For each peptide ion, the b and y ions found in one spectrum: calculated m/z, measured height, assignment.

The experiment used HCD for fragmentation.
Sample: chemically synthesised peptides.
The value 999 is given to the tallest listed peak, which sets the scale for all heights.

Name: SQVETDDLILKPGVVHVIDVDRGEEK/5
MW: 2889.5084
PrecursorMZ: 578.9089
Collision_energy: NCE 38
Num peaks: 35
147.113 218 y(1)
203.103 56 y(3)^2
216.098 999 b(2)
276.155 89 y(2)
309.664 24 y(5)^2
315.166 86 b(3)
416.712 80 y(7)^2
432.890 75 y(11)^3
444.209 26 b(4)
462.219 37 y(4)
474.225 36 y(8)^2
530.767 69 y(9)^2
550.293 150 y(15)^3
580.301 101 y(10)^2
592.992 43 y(16)^3
618.321 101 y(5)
648.831 191 y(11)^2
698.365 82 y(12)^2
698.870 77 b(13)^2
733.348 41 y(6)
744.418 38 y(20)^3
748.404 40 b(14)^2
776.410 108 y(14)^2
816.443 74 y(22)^3
824.936 813 y(15)^2
832.416 174 y(7)
859.457 31 y(23)^3
888.984 151 y(16)^2
945.526 110 y(17)^2
947.443 249 y(8)
1002.068 56 y(18)^2
1060.527 393 y(9)
1159.595 219 y(10)
1296.654 112 y(11)
1396.732 29 b(13)

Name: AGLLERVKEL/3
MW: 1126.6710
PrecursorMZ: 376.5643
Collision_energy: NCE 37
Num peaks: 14
129.066 222 b(2)
132.102 320 y(1)
242.150 32 b(3)
261.145 15 y(2)
355.234 8 b(4)
370.227 10 b(7)^2
387.229 69 y(6)^2
389.239 125 y(3)
443.771 58 y(7)^2
488.308 26 y(4)
500.314 10 y(8)^2
644.409 232 y(5)
773.452 999 y(6)
886.536 825 y(7)

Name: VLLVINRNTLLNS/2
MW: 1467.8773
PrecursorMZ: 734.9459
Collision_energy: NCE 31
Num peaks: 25
106.050 44 y(1)
213.160 999 b(2)
220.093 390 y(2)
326.244 734 b(3)
333.177 110 y(3)
425.312 201 b(4)
446.261 18 y(4)
461.795 28 b(8)^2
512.319 223 b(9)^2
538.396 26 b(5)
547.309 5 y(5)
568.861 29 b(10)^2
625.403 6 b(11)^2
661.352 21 y(6)
808.540 46 b(7)
817.453 47 y(7)
922.583 43 b(8)
931.496 220 y(8)
1023.631 172 b(9)
1044.580 392 y(9)
1136.715 342 b(10)
1143.648 239 y(10)
1249.799 310 b(11)
1256.732 196 y(11)
1369.816 12 y(12)

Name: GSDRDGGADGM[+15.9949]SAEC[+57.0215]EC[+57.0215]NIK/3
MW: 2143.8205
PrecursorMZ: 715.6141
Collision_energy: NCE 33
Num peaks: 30
145.061 14 b(2)
147.113 221 y(1)
260.197 93 y(2)
374.240 193 y(3)
412.175 104 y(6)^2
444.676 131 b(10)^2
476.697 31 y(7)^2
512.215 45 y(8)^2
518.193 117 b(11)^2
531.216 131 b(5)
534.270 343 y(4)
555.731 16 y(9)^2
561.709 80 b(12)^2
588.237 129 b(6)
597.228 36 b(13)^2
645.259 119 b(7)
663.313 316 y(5)
716.296 306 b(8)
806.286 96 b(16)^2
823.344 872 y(6)
831.323 584 b(9)
888.344 731 b(10)
943.377 67 y(17)^2
952.386 999 y(7)
1023.423 410 y(8)
1035.380 186 b(11)
1110.455 472 y(9)
1122.412 52 b(12)
1193.449 51 b(13)
1322.491 18 b(14)

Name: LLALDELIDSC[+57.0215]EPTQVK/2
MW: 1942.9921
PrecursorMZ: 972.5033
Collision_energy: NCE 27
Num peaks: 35
147.113 94 y(1)
227.175 362 b(2)
246.181 132 y(2)
298.213 557 b(3)
374.240 47 y(3)
411.297 87 b(4)
475.287 34 y(4)
526.324 117 b(5)
572.340 598 y(5)
588.782 5 y(10)^2
645.324 8 y(11)^2
655.366 514 b(6)
701.383 110 y(6)
709.845 7 y(12)^2
768.450 395 b(7)
823.901 20 y(14)^2
859.419 22 y(15)^2
861.413 161 y(7)
881.534 116 b(8)
915.961 11 y(16)^2
948.445 390 y(8)
996.561 60 b(9)
1063.472 999 y(9)
1083.593 27 b(10)
1176.557 726 y(10)
1243.624 14 b(11)
1289.641 290 y(11)
1372.667 38 b(12)
1418.683 169 y(12)
1533.710 324 y(13)
1570.767 4 b(14)
1646.794 84 y(14)
1698.825 8 b(15)
1717.831 76 y(15)
1797.894 13 b(16)

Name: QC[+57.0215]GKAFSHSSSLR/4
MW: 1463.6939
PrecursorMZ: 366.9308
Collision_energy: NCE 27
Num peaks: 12
175.119 510 y(1)
288.203 96 y(2)
343.683 415 y(6)^2
375.235 321 y(3)
387.199 364 y(7)^2
392.876 163 y(11)^3
460.733 363 y(8)^2
462.267 415 y(4)
496.251 439 y(9)^2
549.299 999 y(5)
560.299 106 y(10)^2
686.358 84 y(6)

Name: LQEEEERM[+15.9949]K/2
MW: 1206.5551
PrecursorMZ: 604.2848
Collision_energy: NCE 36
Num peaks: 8
147.113 131 y(1)
242.150 672 b(2)
371.193 75 b(3)
450.249 64 y(3)
579.292 94 y(4)
708.334 101 y(5)
837.377 312 y(6)
966.420 999 y(7)

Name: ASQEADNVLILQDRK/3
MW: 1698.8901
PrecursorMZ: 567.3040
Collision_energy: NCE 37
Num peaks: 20
147.113 32 y(1)
159.076 172 b(2)
303.214 267 y(2)
330.195 29 y(5)^2
386.737 35 y(6)^2
418.241 88 y(3)
443.279 72 y(7)^2
492.814 29 y(8)^2
546.299 368 y(4)
549.835 23 y(9)^2
607.349 29 y(10)^2
642.867 90 y(11)^2
659.383 999 y(5)
707.388 75 y(12)^2
772.468 912 y(6)
885.552 934 y(7)
984.620 129 y(8)
1098.663 68 y(9)
1213.690 59 y(10)
1284.727 29 y(11)

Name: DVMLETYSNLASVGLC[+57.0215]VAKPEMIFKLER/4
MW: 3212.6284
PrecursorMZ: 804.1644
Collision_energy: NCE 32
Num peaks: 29
175.119 223 y(1)
215.103 999 b(2)
304.162 45 y(2)
346.143 634 b(3)
346.708 17 y(5)^2
417.246 79 y(3)
459.227 154 b(4)
540.958 24 y(13)^3
545.341 57 y(4)
581.818 79 y(9)^2
588.270 67 b(5)
645.866 54 y(10)^2
681.384 24 y(11)^2
689.317 43 b(6)
730.918 34 y(12)^2
810.934 97 y(13)^2
867.476 39 y(14)^2
895.986 186 y(15)^2
936.534 62 y(7)
945.521 84 y(16)^2
989.037 166 y(17)^2
1024.555 235 y(18)^2
1081.097 29 y(19)^2
1138.119 35 y(20)^2
1162.629 608 y(9)
1181.635 55 y(21)^2
1290.724 114 y(10)
1361.761 164 y(11)
1460.829 34 y(12)

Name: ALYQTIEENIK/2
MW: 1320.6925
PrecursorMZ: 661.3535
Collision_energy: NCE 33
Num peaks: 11
147.113 354 y(1)
185.128 390 b(2)
260.197 256 y(2)
348.192 129 b(3)
374.240 261 y(3)
503.282 334 y(4)
632.325 494 y(5)
745.409 429 y(6)
846.457 999 y(7)
974.515 359 y(8)
1137.579 352 y(9)

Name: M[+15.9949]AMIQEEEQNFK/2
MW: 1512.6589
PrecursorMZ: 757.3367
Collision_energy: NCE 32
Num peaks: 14
147.113 384 y(1)
219.080 250 b(2)
294.181 189 y(2)
350.120 999 b(3)
408.224 285 y(3)
463.204 94 b(4)
526.238 239 y(8)^2
536.283 139 y(4)
648.300 89 y(10)^2
665.325 224 y(5)
794.368 288 y(6)
923.411 627 y(7)
1051.469 631 y(8)
1164.553 511 y(9)

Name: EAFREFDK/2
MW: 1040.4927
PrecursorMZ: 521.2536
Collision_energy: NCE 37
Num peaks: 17
147.113 999 y(1)
201.087 195 b(2)
252.632 4 b(4)^2
262.140 527 y(2)
347.680 15 y(5)^2
348.155 26 b(3)
409.208 164 y(3)
421.214 91 y(6)^2
456.732 262 y(7)^2
504.257 246 b(4)
538.251 76 y(4)
633.299 239 b(5)
694.352 134 y(5)
780.367 145 b(6)
841.420 298 y(6)
895.394 691 b(7)
912.457 181 y(7)

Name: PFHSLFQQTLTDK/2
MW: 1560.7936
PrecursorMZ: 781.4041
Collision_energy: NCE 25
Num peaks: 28
147.113 88 y(1)
245.128 42 b(2)
262.140 76 y(2)
363.187 140 y(3)
382.187 251 b(3)
469.219 97 b(4)
476.271 59 y(4)
543.772 21 b(9)^2
577.319 79 y(5)
582.303 108 b(5)
600.314 17 b(10)^2
650.838 93 b(11)^2
659.344 999 y(11)^2
705.378 57 y(6)
708.351 66 b(12)^2
729.372 102 b(6)
732.878 170 y(12)^2
833.436 83 y(7)
857.430 45 b(7)
980.505 234 y(8)
985.489 37 b(8)
1086.537 31 b(9)
1093.589 134 y(9)
1180.621 330 y(10)
1199.621 44 b(10)
1300.668 34 b(11)
1317.680 76 y(11)
1415.695 31 b(12)

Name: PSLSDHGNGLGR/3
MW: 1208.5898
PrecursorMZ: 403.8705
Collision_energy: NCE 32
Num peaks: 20
175.119 214 y(1)
185.092 199 b(2)
232.140 102 y(2)
319.151 132 b(6)^2
345.224 33 y(3)
347.661 44 b(7)^2
355.688 616 y(7)^2
385.208 28 b(4)
402.246 211 y(4)
413.202 181 y(8)^2
456.718 652 y(9)^2
500.235 152 b(5)
513.260 379 y(10)^2
516.289 204 y(5)
518.246 31 b(11)^2
556.776 999 y(11)^2
573.310 969 y(6)
710.369 278 y(7)
825.396 108 y(8)
912.428 232 y(9)